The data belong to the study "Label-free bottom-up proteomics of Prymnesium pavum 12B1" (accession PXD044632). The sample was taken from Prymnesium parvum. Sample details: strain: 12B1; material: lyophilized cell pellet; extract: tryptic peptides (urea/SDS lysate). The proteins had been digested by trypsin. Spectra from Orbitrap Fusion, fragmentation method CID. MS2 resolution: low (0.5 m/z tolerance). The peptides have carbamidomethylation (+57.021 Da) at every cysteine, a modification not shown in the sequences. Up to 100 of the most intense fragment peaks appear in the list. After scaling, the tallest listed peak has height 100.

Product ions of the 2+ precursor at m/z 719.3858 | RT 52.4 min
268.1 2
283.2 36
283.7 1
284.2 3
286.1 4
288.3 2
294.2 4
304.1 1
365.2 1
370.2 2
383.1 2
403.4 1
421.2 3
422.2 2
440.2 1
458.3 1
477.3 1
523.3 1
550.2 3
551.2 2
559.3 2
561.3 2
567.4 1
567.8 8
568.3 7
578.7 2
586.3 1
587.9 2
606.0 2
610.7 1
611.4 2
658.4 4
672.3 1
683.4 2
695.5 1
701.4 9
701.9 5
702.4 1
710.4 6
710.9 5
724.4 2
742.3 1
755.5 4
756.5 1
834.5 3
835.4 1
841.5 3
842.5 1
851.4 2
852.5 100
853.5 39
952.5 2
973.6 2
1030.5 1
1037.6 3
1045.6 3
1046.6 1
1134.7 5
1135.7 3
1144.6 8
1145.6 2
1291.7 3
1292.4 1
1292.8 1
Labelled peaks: 294.2 is y2 +FK | 561.3 is y5 +PAV | 658.4 is y6 +P | 755.5 is y7 +P | 852.5 is y8 +P | 1037.6 is y10 +GK | 1134.7 is y11 +P | 567.8 is y11++ | 611.4 is y12++ +S | 683.4 is b7 | 1045.6 is b11 | 1144.6 is b12 +V | 834.5 is y8-H2O | 286.1 is b3-H2O | 568.3 is b6-H2O | 710.4 is p-H2O++ | 756.5 is y7 M+1 | 835.4 is y8-H2O M+1 | 853.5 is y8 M+1 | 1046.6 is b11 M+1 | 1135.7 is y11 M+1 | 1145.6 is b12 M+1
Match: [Acetyl]-SSSPGKPPPPAVFK (99%)
Modifications: acetylation on the N-terminus; Chemical formula: C67H104N16O19; Calculated mass: 1436.7664 Da; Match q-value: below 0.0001; Source protein: Succinate--CoA ligase [ADP-forming] subunit alpha, mitochondrial (AB1Y20_003995, A0AB34J7W1); Residues: 2-15; Taxon: Prymnesium parvum; Order taken from the database: S1-S2, G5-K6, P10-A11, F13-K14